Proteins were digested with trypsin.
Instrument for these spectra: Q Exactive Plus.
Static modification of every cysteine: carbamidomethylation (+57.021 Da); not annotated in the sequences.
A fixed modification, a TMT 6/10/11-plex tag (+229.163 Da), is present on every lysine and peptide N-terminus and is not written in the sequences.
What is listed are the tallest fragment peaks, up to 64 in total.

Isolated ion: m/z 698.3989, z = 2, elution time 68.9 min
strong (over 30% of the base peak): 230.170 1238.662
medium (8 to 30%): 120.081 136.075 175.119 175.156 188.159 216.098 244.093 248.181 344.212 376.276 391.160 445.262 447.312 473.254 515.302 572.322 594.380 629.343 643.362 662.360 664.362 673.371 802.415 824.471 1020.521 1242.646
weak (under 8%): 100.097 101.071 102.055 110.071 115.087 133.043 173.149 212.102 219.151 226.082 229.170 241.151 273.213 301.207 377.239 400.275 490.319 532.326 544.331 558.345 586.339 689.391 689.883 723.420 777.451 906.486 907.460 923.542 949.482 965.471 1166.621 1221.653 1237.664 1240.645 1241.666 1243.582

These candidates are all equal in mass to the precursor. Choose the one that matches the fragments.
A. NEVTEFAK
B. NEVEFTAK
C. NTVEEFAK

A, NEVTEFAK. Ion types: b and y; matched: 13 for A, 9 for B and 11 for C.

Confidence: 0.99
Annotated peaks: whole tag = 230.170, y1+ = 376.276, b2+ = 473.254, immonium F = 120.081, y5+ = 824.471, b1+ = 344.212, b5+ = 802.415, b3+ = 572.322, y2+ = 447.312, a2+ = 445.262, y3+ = 594.380, b7+ = 1020.521, b4+ = 673.371, immonium E = 102.055, prec-NH3++ = 689.883, b6+ = 949.482, y6+ = 923.542, y4+ = 723.420, prec-H2O++ = 689.391, a3+ = 544.331